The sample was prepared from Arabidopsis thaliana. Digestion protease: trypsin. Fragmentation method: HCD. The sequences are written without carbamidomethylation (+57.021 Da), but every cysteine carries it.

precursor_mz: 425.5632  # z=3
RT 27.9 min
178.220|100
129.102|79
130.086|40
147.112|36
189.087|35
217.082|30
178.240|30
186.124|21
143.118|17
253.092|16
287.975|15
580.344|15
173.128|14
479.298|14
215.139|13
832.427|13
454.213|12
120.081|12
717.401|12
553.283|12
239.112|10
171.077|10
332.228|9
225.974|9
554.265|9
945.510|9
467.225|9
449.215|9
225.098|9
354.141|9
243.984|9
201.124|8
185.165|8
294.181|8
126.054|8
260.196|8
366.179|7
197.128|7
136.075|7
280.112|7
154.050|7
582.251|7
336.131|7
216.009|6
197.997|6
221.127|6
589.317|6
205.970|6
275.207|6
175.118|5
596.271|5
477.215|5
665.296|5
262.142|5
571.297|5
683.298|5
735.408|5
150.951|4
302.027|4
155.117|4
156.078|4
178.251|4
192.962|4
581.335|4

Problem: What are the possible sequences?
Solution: LSELDHTFGKK [confident, 99%]

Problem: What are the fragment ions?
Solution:
120.081: immonium F
129.102: y1-H2O
130.086: y1-NH3
147.112: y1
173.128: a2
201.124: b2
275.207: y2
332.228: y3
336.131: internal DHT-H2O
354.141: internal DHT
366.179: internal LDH
467.225: internal LDHT
479.298: y4
580.344: y5
717.401: y6
832.427: y7
945.510: y8

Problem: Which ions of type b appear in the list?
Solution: b2.

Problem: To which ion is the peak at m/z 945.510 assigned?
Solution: m/z 945.510, ion y8, the last 8 residues (LDHTFGKK), charge 1+.

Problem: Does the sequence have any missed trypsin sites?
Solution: Yes; the enzyme missed 1, after K10.